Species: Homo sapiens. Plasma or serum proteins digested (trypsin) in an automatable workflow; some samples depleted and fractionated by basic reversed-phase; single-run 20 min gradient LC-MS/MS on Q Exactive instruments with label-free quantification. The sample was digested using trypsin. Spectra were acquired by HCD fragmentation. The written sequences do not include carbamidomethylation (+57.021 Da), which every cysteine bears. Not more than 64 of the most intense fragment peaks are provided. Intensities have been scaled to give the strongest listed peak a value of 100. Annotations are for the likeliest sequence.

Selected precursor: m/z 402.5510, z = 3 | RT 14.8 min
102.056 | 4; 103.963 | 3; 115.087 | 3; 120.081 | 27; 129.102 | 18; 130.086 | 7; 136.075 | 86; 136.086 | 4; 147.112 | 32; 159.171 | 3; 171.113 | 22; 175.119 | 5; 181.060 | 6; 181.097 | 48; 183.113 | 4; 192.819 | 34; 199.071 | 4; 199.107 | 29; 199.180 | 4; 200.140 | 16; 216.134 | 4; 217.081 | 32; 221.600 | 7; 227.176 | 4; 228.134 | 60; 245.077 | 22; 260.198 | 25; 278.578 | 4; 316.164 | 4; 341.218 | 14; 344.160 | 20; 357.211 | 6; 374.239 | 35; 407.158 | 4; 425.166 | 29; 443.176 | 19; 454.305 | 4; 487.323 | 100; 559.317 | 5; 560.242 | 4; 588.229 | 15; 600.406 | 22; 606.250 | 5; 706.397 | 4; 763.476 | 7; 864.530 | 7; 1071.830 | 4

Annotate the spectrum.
{"147.112": "y1", "260.198": "y2", "374.239": "y3", "487.323": "y4", "600.406": "y5", "763.476": "y6", "864.530": "y7", "245.077": "b2", "443.176": "b4", "129.102": "y1-H2O", "130.086": "y1-NH3", "357.211": "y3-NH3", "425.166": "b4-H2O", "588.229": "b5-H2O", "217.081": "a2", "171.113": "internal PT-CO", "181.097": "internal PT-H2O", "199.107": "internal PT", "199.180": "internal IL-CO", "200.140": "internal LN-CO", "227.176": "internal IL", "228.134": "internal LN", "341.218": "internal ILN", "454.305": "internal ILNI", "102.056": "imm E", "136.075": "imm Y"}

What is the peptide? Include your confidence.
1. DEPTYILNIK | 0.99

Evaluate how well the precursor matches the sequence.
The m/z calculates to 402.5519, so the error is -2.3 ppm.

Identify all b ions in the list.
b2 and b4.